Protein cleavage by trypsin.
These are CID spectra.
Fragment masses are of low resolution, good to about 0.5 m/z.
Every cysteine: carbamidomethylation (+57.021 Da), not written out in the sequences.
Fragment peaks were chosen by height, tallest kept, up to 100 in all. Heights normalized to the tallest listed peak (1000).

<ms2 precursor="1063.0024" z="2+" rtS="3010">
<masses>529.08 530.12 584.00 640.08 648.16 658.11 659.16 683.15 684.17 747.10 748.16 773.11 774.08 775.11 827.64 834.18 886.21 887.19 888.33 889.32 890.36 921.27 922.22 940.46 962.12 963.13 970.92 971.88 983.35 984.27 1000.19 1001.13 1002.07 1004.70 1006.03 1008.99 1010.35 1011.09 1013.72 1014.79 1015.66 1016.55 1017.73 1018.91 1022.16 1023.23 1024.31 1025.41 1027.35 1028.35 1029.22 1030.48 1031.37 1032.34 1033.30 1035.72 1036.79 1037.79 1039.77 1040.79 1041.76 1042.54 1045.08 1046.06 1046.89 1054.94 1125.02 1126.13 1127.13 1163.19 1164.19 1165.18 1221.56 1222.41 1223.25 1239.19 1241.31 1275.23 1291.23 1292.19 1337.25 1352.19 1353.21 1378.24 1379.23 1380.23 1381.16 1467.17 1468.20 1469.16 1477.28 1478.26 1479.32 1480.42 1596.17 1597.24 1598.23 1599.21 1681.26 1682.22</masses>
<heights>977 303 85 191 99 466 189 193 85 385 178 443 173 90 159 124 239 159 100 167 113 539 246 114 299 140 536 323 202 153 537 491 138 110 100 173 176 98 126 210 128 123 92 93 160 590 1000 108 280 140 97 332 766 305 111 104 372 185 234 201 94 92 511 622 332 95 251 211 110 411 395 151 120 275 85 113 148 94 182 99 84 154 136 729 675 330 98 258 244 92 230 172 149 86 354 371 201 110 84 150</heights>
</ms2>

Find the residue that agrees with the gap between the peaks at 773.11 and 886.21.
A residue mass of 113.08, that of leucine or isoleucine (L/I), matches the observed gap of 113.10.

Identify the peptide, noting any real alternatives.
IAVCGM(ox)VSQYNLDEPEGVK - very high, 99%

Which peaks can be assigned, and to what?
529.08 (y5), 1378.24 (y12), 1379.23 (y12 M+1), 921.27 (y16²⁺), 1000.19 (y9), 970.92 (y17²⁺), 658.11 (y6), 773.11 (y7), 1163.19 (y10), 747.10 (b7), 530.12 (y5 M+1), 962.12 (b9), 886.21 (y8), 640.08 (y6-H2O), 659.16 (y6 M+1), 748.16 (b7 M+1), 774.08 (y7 M+1), 887.19 (y8 M+1), 963.13 (b9 M+1), 834.18 (b8), 648.16 (b6)

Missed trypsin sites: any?
No site was missed.

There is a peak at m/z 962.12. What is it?
The ion at m/z 962.12 is b9, corresponding to the first 9 residues (IAVCGMVSQ), charge 1+.